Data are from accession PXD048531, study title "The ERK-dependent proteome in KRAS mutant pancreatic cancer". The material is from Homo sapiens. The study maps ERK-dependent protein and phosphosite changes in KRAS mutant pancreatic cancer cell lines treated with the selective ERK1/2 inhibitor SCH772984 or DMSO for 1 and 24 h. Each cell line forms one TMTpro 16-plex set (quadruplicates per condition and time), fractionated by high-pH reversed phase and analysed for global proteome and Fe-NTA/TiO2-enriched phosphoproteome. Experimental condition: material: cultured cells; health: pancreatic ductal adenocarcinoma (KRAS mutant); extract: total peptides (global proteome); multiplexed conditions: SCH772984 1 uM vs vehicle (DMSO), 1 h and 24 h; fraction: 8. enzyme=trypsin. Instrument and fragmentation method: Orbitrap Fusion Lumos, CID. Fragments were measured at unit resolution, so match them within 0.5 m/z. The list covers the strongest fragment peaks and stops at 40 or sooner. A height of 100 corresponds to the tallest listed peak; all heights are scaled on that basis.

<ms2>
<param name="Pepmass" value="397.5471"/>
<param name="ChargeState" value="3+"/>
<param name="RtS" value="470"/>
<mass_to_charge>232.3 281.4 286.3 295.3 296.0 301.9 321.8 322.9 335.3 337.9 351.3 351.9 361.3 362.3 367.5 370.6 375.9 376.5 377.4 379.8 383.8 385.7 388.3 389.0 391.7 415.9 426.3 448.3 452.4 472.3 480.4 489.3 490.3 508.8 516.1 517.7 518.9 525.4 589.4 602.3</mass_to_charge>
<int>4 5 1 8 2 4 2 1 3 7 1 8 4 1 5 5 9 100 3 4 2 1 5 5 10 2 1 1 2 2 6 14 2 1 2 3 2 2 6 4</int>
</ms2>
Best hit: (tmtpro)-M(ox)HLQEGR
Conf.: 0.99
Chemical formula: C43[13C]7H84N14[15N]2O15S; Calculated monoisotopic mass: 1189.6198 Da; Precursor error: -0.3 ppm; Explained intensity: 26%; Protein match: Formin-binding protein 1-like (FNBP1L, Q5T0N5); Position in protein: 114-120; Organism: Homo sapiens; Measured neutral mass: 1189.619 Da; Order not fixed by the main ion series: G6-R7
Fragment assignments: 232.3 y2 | 295.3 b2²⁺ | 301.9 y5²⁺ | 361.3 y3 | 362.3 y3 13C | 391.7 p-H2O³⁺ | 452.4 b1 | 480.4 b5²⁺ | 489.3 y4 | 490.3 y4 13C | 589.4 b2 | 602.3 y5